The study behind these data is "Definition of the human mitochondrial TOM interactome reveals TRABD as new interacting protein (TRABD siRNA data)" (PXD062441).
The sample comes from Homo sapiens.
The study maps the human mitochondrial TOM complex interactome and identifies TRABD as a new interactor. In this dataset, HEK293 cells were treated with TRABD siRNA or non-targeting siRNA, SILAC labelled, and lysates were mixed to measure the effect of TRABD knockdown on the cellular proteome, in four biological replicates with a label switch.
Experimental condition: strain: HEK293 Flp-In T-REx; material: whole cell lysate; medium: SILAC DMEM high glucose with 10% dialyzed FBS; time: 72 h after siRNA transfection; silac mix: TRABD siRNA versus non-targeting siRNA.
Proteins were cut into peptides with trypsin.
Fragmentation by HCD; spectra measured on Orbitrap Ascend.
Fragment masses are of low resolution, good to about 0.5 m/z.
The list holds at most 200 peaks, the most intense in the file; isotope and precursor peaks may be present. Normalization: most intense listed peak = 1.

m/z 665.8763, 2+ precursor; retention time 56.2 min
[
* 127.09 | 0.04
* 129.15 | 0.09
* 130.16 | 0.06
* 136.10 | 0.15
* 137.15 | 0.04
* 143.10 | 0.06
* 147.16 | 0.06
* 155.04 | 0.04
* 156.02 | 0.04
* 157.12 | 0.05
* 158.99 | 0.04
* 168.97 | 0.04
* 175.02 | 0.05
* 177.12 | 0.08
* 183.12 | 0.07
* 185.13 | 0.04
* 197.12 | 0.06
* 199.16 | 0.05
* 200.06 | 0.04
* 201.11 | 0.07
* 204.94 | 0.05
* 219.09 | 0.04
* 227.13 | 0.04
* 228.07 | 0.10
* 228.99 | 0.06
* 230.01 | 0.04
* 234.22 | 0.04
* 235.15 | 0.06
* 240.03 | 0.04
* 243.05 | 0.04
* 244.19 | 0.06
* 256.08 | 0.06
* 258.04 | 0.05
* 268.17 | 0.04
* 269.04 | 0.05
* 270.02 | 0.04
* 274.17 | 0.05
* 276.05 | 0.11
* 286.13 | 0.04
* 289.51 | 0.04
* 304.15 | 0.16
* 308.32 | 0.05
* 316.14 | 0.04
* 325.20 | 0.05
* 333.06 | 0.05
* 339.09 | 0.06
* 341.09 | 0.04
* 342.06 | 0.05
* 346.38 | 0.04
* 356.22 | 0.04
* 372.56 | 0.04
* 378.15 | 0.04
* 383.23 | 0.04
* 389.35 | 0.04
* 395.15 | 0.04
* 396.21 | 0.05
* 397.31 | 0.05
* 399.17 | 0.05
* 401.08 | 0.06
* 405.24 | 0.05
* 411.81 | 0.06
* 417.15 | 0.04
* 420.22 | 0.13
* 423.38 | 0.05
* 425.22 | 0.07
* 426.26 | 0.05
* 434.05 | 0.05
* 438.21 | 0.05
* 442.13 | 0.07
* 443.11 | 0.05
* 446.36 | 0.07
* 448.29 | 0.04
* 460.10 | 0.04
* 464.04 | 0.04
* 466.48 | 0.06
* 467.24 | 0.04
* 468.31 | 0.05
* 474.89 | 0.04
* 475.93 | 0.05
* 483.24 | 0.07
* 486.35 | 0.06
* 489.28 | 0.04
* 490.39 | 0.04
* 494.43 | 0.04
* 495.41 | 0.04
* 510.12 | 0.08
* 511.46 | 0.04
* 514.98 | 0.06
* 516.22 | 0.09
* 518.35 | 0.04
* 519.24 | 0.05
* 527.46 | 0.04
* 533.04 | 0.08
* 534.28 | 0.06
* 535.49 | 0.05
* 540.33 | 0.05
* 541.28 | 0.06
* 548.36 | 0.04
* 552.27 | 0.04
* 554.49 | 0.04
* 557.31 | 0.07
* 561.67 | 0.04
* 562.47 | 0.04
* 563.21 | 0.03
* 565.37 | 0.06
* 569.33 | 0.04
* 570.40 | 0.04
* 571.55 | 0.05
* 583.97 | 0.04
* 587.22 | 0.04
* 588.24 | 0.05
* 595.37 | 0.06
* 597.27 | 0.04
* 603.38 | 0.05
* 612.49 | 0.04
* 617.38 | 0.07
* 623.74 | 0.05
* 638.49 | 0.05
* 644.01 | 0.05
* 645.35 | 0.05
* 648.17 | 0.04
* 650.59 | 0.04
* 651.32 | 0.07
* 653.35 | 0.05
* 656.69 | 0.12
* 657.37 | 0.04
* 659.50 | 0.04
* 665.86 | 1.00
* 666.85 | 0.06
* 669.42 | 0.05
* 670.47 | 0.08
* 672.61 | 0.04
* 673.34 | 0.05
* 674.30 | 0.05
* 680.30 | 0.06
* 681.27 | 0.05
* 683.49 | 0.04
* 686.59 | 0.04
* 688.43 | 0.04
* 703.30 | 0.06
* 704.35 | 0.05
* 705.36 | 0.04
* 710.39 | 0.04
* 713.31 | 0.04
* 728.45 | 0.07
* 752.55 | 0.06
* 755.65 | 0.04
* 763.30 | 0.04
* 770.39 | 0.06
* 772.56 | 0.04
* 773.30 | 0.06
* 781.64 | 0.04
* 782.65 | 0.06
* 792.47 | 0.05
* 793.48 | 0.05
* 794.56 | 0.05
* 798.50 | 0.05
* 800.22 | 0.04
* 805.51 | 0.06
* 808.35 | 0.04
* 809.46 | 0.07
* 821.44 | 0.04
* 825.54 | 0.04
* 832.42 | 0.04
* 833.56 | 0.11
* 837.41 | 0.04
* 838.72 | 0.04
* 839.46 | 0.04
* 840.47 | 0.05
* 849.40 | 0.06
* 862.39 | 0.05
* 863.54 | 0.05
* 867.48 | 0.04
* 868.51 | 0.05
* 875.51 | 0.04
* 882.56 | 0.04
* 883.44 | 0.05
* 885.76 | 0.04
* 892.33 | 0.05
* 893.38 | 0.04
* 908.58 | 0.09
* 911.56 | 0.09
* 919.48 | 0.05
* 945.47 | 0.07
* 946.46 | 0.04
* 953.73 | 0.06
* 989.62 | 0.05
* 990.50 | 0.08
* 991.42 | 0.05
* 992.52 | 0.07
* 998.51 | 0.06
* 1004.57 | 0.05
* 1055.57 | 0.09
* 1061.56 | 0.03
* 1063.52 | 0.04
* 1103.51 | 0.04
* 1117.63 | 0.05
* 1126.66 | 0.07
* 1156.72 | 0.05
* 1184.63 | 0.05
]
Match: [Carbamidomethyl]-RLPLNFLSGEK
P(correct): 80%
Other contenders: something else (prob. 20%)
Precursor neutral mass: 1329.738 Da
Assigned peaks:
m/z 420.22: y4
m/z 656.69: prec-H2O²⁺
m/z 276.05: y2
m/z 1055.57: b9
m/z 911.56: b7
m/z 533.04: y5
m/z 651.32: b5
m/z 998.51: b8
m/z 680.30: y6
m/z 147.16: y1
m/z 798.50: b6
m/z 1117.63: y10
m/z 1184.63: b10
m/z 1004.57: y9
m/z 333.06: y3
m/z 396.21: a3